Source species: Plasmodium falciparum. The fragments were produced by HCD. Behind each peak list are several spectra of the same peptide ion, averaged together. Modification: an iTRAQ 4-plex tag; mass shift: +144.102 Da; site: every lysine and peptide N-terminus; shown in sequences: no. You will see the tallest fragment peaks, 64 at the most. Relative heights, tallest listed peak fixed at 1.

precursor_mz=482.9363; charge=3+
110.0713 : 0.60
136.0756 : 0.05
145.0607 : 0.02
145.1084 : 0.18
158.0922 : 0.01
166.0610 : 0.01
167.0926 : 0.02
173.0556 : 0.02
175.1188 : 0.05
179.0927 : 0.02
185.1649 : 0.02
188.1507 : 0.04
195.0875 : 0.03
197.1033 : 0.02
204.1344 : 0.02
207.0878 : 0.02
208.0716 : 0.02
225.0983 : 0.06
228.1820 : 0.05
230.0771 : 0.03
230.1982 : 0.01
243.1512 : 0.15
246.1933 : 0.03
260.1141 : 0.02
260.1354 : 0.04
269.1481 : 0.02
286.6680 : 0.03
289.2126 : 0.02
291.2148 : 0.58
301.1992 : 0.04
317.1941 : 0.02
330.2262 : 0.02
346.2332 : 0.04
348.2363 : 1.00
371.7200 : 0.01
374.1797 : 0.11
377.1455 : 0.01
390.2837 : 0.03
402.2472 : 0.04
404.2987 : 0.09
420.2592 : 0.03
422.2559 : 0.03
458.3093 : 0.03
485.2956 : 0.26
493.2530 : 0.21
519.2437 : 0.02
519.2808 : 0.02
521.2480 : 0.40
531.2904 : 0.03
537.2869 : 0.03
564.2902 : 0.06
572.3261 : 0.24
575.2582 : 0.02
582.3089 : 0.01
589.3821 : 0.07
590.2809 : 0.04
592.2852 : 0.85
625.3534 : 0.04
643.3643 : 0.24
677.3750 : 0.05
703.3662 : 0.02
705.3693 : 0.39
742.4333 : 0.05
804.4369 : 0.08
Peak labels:
  348.2363 y(2)+
  592.2852 b(4)+
  110.0713 immonium H
  291.2148 y(1)+
  521.2480 b(3)+
  705.3693 b(5)+
  485.2956 y(3)+
  643.3643 y(5)+
  572.3261 y(4)+
  493.2530 a(3)+
  145.1084 cleaved tag
  243.1512 y(3)++
  374.1797 b(2)+
  804.4369 b(6)+
  564.2902 a(4)+
  225.0983 int(SH)
  677.3750 a(5)+
  742.4333 y(6)+
  260.1354 b(1)+
  625.3534 y(5)-H2O+
  286.6680 y(4)++
  195.0875 int(HG)
  197.1033 int(SH-CO)
  167.0926 int(HG-CO)
  207.0878 int(SH-H2O)
  575.2582 b(4)-NH3+
  330.2262 y(2)-H2O+
  371.7200 y(6)++
Best candidate: DNFALVASHGK, probability 0.99
Elemental formula: C59[13C]6H103N17[15N]2O18 | Order taken from the database: none